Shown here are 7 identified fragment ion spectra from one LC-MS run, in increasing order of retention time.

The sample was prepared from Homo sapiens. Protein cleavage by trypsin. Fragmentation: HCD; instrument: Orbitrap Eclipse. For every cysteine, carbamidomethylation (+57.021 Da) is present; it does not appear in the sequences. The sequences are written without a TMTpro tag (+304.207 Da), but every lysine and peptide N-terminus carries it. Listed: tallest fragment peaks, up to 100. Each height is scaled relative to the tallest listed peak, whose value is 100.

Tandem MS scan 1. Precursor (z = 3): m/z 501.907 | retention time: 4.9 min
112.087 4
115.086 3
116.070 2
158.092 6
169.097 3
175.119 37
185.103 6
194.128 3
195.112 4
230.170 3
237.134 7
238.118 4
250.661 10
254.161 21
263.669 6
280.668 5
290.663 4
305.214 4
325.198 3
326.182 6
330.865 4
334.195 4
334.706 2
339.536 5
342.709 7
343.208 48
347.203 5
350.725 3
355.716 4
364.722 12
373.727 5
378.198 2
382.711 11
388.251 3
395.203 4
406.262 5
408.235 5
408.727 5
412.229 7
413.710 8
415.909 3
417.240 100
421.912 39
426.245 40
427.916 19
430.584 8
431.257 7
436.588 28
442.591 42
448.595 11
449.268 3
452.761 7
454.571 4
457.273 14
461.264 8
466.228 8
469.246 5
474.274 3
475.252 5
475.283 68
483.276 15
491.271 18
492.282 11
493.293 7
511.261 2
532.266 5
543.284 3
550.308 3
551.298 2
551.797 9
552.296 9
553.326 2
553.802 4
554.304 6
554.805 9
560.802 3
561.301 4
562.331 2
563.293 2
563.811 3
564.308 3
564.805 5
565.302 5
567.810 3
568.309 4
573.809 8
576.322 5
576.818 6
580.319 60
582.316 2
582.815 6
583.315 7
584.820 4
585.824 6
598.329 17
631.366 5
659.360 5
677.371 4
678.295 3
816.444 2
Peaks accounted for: 417.24 (y8-H3PO4^2), 475.28 (b2-H3PO4), 580.32 (y6-H3PO4), 343.21 (y3), 175.12 (y1), 364.72 (b4-H3PO4^2), 413.71 (b4^2), 466.23 (y8^2), 412.23 (y4-H3PO4), 326.18 (y3-NH3), 158.09 (y1-NH3), 469.25 (p-H3PO4^3), 532.27 (b7-H3PO4^2), 406.26 (b1), 112.09 (immonium R-NH3), 305.21 (whole tag), 290.66 (y6-H3PO4^2), 325.20 (y3-H2O), 678.30 (y6)
Suggested sequence: TS(+79.97)PRPAS(+79.97)PAR
How sure: firm
Other possibilities: -
Modifications: phosphorylation on S2 and phosphorylation on S7
Stretches of unproven order: P3-R4, P5-S7, P8-A9

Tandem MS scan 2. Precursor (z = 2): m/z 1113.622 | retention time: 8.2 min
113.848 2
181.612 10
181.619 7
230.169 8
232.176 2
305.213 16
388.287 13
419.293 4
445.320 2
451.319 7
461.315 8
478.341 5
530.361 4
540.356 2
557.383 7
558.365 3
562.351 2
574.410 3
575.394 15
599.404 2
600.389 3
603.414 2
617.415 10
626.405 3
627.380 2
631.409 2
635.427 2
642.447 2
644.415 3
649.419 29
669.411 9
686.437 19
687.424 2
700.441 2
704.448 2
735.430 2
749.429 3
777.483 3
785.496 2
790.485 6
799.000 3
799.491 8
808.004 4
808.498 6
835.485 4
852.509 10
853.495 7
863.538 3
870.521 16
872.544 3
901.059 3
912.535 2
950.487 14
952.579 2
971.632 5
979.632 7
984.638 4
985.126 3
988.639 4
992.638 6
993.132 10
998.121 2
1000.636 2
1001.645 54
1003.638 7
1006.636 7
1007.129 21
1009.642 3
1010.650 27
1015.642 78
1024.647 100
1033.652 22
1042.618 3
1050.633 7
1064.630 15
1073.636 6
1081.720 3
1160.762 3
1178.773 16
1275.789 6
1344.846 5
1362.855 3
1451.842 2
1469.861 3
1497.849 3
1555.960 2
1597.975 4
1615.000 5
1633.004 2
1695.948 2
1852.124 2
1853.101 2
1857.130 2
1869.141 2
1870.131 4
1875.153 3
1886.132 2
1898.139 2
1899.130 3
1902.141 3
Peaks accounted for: 649.42 (y3), 686.44 (b3-H3PO4), 1178.77 (y5), 305.21 (whole tag), 1064.63 (p-H3PO4^2), 950.49 (b5-H3PO4), 617.42 (b2), 461.32 (b1), 451.32 (y1), 1344.85 (y7-H3PO4), 600.39 (b2-NH3), 1160.76 (y5-H2O), 1081.72 (y4), 631.41 (y3-H2O), 599.40 (b2-H2O)
Suggested sequence: RRS(+79.97)PS(+79.97)PKPTK
How sure: good
Other possibilities: -
Modifications: phosphorylation on S3 and phosphorylation on S5
Stretches of unproven order: S3-S5, P8-T9

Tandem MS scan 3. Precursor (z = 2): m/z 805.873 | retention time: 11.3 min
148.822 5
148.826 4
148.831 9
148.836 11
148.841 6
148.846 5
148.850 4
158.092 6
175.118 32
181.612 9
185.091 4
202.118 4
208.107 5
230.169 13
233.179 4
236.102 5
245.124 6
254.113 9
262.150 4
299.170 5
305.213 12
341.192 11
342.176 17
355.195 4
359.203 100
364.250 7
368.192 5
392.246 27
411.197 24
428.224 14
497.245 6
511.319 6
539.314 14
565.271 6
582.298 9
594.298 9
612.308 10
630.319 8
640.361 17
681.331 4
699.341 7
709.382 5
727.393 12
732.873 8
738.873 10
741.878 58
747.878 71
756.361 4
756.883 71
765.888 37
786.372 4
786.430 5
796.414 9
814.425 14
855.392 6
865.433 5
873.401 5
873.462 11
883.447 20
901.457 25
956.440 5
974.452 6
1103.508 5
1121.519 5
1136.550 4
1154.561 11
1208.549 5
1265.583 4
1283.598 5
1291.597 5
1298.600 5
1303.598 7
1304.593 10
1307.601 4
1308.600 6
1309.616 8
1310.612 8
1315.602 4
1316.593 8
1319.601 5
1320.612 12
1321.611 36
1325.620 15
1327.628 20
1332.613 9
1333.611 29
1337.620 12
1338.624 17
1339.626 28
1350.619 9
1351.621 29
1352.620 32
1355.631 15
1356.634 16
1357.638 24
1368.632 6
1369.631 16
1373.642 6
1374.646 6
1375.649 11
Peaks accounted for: 359.20 (y3), 756.88 (p-H3PO4^2), 175.12 (y1), 392.25 (b1), 901.46 (b6), 883.45 (b6-H2O), 342.18 (y3-NH3), 640.36 (b3), 539.31 (b2), 428.22 (y4-H3PO4), 814.43 (b5), 727.39 (b4), 305.21 (whole tag), 873.46 (a6), 1154.56 (b9-H3PO4), 341.19 (y3-H2O), 612.31 (y6-H3PO4), 796.41 (b5-H2O), 364.25 (a1), 699.34 (y7-H3PO4), 158.09 (y1-NH3), 245.12 (y2-NH3), 974.45 (y10-H3PO4), 511.32 (a2), 1121.52 (y11-H3PO4), 786.43 (a5), 873.40 (y9-H3PO4), 709.38 (b4-H2O), 786.37 (y8-H3PO4), 262.15 (y2)
Suggested sequence: SFTSSSPSS(+79.97)PSR
How sure: good
Other possibilities: -
Modifications: phosphorylation on S9
Stretches of unproven order: P7-S9

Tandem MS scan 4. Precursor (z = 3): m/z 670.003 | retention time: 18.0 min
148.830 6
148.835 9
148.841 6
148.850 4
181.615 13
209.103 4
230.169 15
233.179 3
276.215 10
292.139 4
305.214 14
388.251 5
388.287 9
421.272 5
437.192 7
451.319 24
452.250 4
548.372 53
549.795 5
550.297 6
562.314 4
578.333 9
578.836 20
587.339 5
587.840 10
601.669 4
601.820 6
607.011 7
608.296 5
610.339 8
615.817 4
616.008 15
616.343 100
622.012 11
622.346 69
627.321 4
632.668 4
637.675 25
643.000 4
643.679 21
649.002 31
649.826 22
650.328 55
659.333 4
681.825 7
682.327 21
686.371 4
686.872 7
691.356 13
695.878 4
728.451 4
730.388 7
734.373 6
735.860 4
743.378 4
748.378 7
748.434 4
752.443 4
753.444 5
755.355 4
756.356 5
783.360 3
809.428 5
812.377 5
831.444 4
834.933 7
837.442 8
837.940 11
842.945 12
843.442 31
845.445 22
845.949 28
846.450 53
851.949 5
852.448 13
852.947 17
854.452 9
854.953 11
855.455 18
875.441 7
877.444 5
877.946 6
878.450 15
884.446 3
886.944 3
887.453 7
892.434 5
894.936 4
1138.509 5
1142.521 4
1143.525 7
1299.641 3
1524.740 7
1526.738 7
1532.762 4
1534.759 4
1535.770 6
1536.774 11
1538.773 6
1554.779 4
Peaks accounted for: 548.37 (y2), 451.32 (y1), 305.21 (whole tag), 691.36 (b4-CH4SO), 578.33 (y8-H3PO4^2), 681.83 (b10-H3PO4^2), 748.38 (b5-CH4SO), 812.38 (b5), 608.30 (b3-H2O), 755.36 (b4), 452.25 (b1), 627.32 (y8^2), 686.37 (y10-H3PO4^2), 562.31 (b3-CH4SO), 748.43 (y4-H3PO4)
Suggested sequence: M(+15.99)SSEGPPRMS(+79.97)PK
How sure: good
Other possibilities: -
Modifications: oxidation on M1 and phosphorylation on S10
Stretches of unproven order: S2-E4, P6-S10

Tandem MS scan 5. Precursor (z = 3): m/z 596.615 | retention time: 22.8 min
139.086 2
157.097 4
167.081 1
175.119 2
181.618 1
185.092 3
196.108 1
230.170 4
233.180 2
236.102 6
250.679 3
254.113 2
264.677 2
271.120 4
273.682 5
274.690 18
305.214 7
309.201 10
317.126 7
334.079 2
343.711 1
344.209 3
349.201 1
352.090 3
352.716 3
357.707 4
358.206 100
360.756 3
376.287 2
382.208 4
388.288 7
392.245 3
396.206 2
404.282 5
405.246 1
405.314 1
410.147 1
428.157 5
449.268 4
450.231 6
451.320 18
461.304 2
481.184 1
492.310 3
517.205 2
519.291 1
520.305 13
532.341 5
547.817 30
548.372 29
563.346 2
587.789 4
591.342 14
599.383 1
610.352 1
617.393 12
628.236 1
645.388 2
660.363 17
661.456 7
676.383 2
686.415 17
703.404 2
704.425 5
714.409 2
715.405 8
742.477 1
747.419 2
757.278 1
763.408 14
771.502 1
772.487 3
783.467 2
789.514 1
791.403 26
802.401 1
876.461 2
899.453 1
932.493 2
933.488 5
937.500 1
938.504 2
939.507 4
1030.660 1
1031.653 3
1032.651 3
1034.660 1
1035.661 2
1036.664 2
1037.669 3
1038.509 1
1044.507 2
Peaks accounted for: 548.37 (y2), 791.40 (b6-H3PO4), 451.32 (y1), 274.69 (y2^2), 660.36 (b5-H3PO4), 591.34 (b4), 520.31 (b3), 617.39 (y3-H3PO4), 309.20 (y3-H3PO4^2), 305.21 (whole tag), 450.23 (y5^2), 704.43 (y4-H3PO4), 449.27 (b2), 352.72 (y4-H3PO4^2), 352.09 (int PSS(+79.97)), 392.25 (b1), 492.31 (a3), 334.08 (int PSS(+79.97)-H2O), 563.35 (a4), 802.40 (y4), 899.45 (y5)
Suggested sequence: SGAAS(+79.97)MPSS(+79.97)PK
How sure: firm
Other possibilities: -
Modifications: phosphorylation on S5 and phosphorylation on S9
Stretches of unproven order: S5-M6, S8-S9

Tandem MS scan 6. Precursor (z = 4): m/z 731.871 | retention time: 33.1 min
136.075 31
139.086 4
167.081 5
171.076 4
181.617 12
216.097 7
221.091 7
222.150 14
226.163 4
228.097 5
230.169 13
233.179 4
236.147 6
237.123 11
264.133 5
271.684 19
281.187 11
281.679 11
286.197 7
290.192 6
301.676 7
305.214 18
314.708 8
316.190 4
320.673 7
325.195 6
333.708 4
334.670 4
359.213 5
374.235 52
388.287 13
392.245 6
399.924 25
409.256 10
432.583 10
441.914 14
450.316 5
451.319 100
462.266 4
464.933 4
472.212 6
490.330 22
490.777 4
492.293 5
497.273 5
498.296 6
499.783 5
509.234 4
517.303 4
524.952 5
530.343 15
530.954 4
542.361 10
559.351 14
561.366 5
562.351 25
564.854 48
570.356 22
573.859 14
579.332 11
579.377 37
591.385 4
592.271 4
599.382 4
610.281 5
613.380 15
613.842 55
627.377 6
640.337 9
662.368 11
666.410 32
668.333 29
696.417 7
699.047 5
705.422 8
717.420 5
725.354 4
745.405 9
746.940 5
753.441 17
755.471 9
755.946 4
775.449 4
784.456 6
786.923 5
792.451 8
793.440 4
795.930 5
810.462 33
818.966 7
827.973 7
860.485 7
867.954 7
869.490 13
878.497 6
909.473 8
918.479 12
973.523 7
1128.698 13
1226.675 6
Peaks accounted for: 451.32 (y1), 613.84 (b6-H3PO4^2), 579.38 (y2), 810.46 (y5), 666.41 (y3), 136.08 (immonium Y), 668.33 (b3), 562.35 (y2-NH3), 490.33 (int GK), 570.36 (b3-H3PO4), 305.21 (whole tag), 753.44 (y4), 530.34 (b5-H3PO4^2), 281.68 (y2-NH3^2), 662.37 (b7-H3PO4^2), 579.33 (b5^2), 640.34 (a3), 792.45 (y5-H2O), 973.52 (y6), 216.10 (int SQ), 221.09 (int YG), 325.20 (y3-NH3^2), 1226.68 (b6-H3PO4), 472.21 (b1), 627.38 (b4-H3PO4), 290.19 (y2^2), 561.37 (y2-H2O), 725.35 (b4), 333.71 (y3^2), 793.44 (y5-NH3), 226.16 (y1^2)
Suggested sequence: S(+79.97)PVGKS(+79.97)PPSTGSTYGSSQK
How sure: firm
Other possibilities: -
Modifications: phosphorylation on S1 and phosphorylation on S6
Stretches of unproven order: P2-V3, S6-T13

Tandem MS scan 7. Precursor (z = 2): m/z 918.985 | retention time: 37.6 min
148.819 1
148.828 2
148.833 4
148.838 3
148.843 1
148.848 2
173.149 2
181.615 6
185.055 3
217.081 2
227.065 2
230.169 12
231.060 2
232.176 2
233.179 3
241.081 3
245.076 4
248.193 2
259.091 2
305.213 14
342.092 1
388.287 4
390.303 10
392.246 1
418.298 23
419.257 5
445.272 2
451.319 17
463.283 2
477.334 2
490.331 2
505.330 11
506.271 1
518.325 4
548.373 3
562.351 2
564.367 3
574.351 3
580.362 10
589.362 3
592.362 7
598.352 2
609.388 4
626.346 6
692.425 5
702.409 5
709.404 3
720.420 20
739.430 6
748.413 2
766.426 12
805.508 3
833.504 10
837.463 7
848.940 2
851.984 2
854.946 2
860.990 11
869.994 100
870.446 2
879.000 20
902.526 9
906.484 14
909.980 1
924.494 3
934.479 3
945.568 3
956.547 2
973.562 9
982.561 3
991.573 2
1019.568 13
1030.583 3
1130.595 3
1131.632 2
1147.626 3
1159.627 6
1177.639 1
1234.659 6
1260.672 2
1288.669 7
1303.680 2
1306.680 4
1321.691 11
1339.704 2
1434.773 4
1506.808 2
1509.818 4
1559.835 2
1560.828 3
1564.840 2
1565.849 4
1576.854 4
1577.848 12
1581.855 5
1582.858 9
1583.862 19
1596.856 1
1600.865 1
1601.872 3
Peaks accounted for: 869.99 (p-H3PO4^2), 418.30 (b1), 720.42 (b4), 451.32 (y1), 305.21 (whole tag), 906.48 (y6-H3PO4), 1019.57 (y7-H3PO4), 766.43 (y4), 1321.69 (y10-H3PO4), 505.33 (b2), 833.50 (b5), 390.30 (a1), 580.36 (y2), 902.53 (b6-H3PO4), 973.56 (b7-H3PO4), 837.46 (y5), 592.36 (b3), 1288.67 (b10-H3PO4), 1159.63 (b9-H3PO4), 1234.66 (y9-H3PO4), 692.43 (a4), 702.41 (b4-H2O), 241.08 (int EE-H2O), 709.40 (y3), 805.51 (a5), 574.35 (b3-H2O), 1147.63 (y8-H3PO4), 564.37 (a3), 1030.58 (b8-H3PO4), 477.33 (a2), 562.35 (y2-H2O), 748.41 (y4-H2O), 259.09 (int EE), 909.98 (p-H2O^2)
Suggested sequence: LSSQIS(+79.97)AGEEK
How sure: firm
Other possibilities: -
Modifications: phosphorylation on S6
Stretches of unproven order: none